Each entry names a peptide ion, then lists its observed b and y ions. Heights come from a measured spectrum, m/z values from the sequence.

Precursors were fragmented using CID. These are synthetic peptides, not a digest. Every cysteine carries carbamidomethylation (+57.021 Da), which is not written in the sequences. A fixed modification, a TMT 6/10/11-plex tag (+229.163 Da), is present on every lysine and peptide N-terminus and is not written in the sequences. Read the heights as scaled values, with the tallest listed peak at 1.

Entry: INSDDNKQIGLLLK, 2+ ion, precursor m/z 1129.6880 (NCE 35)
376.276, 1.00 <y1> / 457.297, 0.02 <b2> / 489.360, 0.28 <y2> / 602.444, 0.23 <y3> / 659.356, 0.28 <b4> /
685.979, 0.04 <y8++> / 687.375, 0.04 <b8++> / 715.528, 0.06 <y4> / 743.000, 0.74 <y9++> / 743.917, 0.11 <b9++> /
772.549, 0.51 <y5> / 774.383, 0.60 <b5> / 800.514, 0.43 <y10++> / 828.970, 0.23 <b11++> / 858.027, 0.28 <y11++> /
885.633, 0.60 <y6> / 888.426, 0.06 <b6> / 901.543, 0.17 <y12++> / 942.054, 0.28 <b13++> / 958.565, 0.15 <y13++> /
1013.692, 0.21 <y7> / 1245.684, 0.15 <b7> / 1370.950, 0.09 <y8> / 1373.743, 0.26 <b8> / 1484.993, 0.62 <y9> /
1486.827, 0.38 <b9> / 1543.848, 0.06 <b10> / 1600.020, 0.36 <y10> / 1656.932, 0.34 <b11> / 1715.047, 0.04 <y11> /
1770.016, 0.19 <b12> / 1802.079, 0.11 <y12> / 1883.100, 0.57 <b13> / 1916.122, 0.06 <y13>

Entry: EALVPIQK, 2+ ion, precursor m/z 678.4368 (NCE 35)
359.213, 0.11 <b1> / 376.276, 0.10 <y1> / 430.250, 0.12 <b2> / 504.334, 0.09 <y2> / 543.334, 0.37 <b3> /
642.402, 0.79 <b4> / 714.471, 1.00 <y4> / 739.455, 0.02 <b5> / 813.540, 0.18 <y5> / 852.539, 0.03 <b6> /
926.624, 0.06 <y6> / 980.598, 0.06 <b7> / 997.661, 0.07 <y7>

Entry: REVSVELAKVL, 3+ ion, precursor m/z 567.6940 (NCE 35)
231.170, 0.05 <y2> / 258.161, 0.05 <b2++> / 351.211, 0.08 <b4++> / 386.778, 0.19 <y5++> / 400.745, 0.08 <b5++> /
451.300, 0.14 <y6++> / 465.266, 0.95 <b6++> / 500.834, 0.03 <y7++> / 515.314, 0.46 <b2> / 521.808, 0.57 <b7++> /
557.327, 0.32 <b8++> / 588.428, 0.30 <y3> / 658.405, 0.03 <y10++> / 659.465, 0.38 <y4> / 701.414, 0.03 <b4> /
735.956, 0.54 <b9++> / 772.549, 1.00 <y5> / 785.490, 0.08 <b10++> / 800.483, 0.05 <b5> / 901.592, 0.05 <y6> /
929.525, 0.11 <b6>

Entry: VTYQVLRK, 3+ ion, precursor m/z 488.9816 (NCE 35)
188.642, 0.12 <y1++> / 323.234, 0.07 <y3++> / 329.239, 0.26 <b1> / 372.768, 0.07 <y4++> / 376.276, 1.00 <y1> /
430.286, 0.34 <b2> / 436.798, 0.12 <y5++> / 518.329, 0.17 <y6++> / 532.377, 0.12 <y2> / 545.335, 0.50 <b7++> /
568.853, 0.95 <y7++> / 593.350, 0.57 <b3> / 645.461, 0.43 <y3> / 721.408, 0.74 <b4> / 744.529, 0.02 <y4> /
820.477, 0.53 <b5> / 872.588, 0.02 <y5> / 933.561, 0.10 <b6>

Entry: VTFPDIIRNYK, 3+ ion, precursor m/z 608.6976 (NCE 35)
329.239, 0.06 <b1> / 376.276, 0.06 <y1> / 405.245, 0.01 <y4++> / 430.286, 0.03 <b2> / 461.787, 0.02 <y5++> /
518.329, 1.00 <y6++> / 539.339, 0.05 <y2> / 577.355, 0.08 <b3> / 586.355, 0.05 <b8++> / 624.369, 0.05 <y8++> /
643.377, 0.03 <b9++> / 653.382, 0.10 <y3> / 697.903, 0.05 <y9++> / 724.909, 0.02 <b10++> / 748.427, 0.25 <y10++> /
789.434, 0.52 <b5> / 902.518, 0.06 <b6> / 1015.603, 0.01 <b7>

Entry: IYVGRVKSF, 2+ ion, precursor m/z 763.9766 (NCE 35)
343.254, 0.48 <b1> / 409.758, 0.03 <b5++> / 433.276, 0.02 <y5++> / 459.292, 0.01 <b6++> / 461.787, 0.04 <y6++> /
506.318, 0.40 <b2> / 511.321, 0.06 <y7++> / 592.853, 0.14 <y8++> / 605.386, 0.27 <b3> / 610.376, 0.22 <y3> /
637.921, 0.75 <b7++> / 662.407, 0.09 <b4> / 681.437, 0.42 <b8++> / 709.445, 0.29 <y4> / 818.509, 0.16 <b5> /
865.546, 0.04 <y5> / 917.577, 0.07 <b6> / 922.567, 0.35 <y6> / 1021.636, 0.32 <y7> / 1184.699, 1.00 <y8>

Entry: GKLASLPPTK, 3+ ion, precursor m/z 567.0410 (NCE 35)
287.692, 0.10 <y3++> / 322.728, 0.02 <b2++> / 336.218, 0.52 <y4++> / 376.276, 0.08 <y1> / 379.270, 0.05 <b3++> /
414.789, 0.14 <b4++> / 458.305, 0.41 <b5++> / 477.323, 0.08 <y2> / 514.847, 1.00 <b6++> / 574.376, 0.23 <y3> /
611.900, 0.02 <b8++> / 662.424, 0.02 <b9++> / 671.429, 0.79 <y4> / 784.513, 0.04 <y5> / 828.571, 0.02 <b4> /
871.545, 0.04 <y6> / 915.603, 0.04 <b5> / 942.582, 0.01 <y7> / 1028.687, 0.17 <b6>

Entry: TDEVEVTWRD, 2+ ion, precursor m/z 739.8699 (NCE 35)
290.146, 0.02 <y2> / 331.218, 0.08 <b1> / 446.245, 0.69 <b2> / 476.225, 0.06 <y3> / 574.765, 0.03 <y9++> /
575.287, 0.33 <b3> / 577.273, 0.13 <y4> / 673.351, 1.00 <b9++> / 674.356, 0.26 <b4> / 676.341, 0.52 <y5> /
803.398, 0.77 <b5> / 805.384, 0.15 <y6> / 902.467, 0.46 <b6> / 904.452, 0.36 <y7> / 1003.515, 0.35 <b7> /
1033.495, 0.77 <y8> / 1148.522, 0.20 <y9> / 1189.594, 0.04 <b8>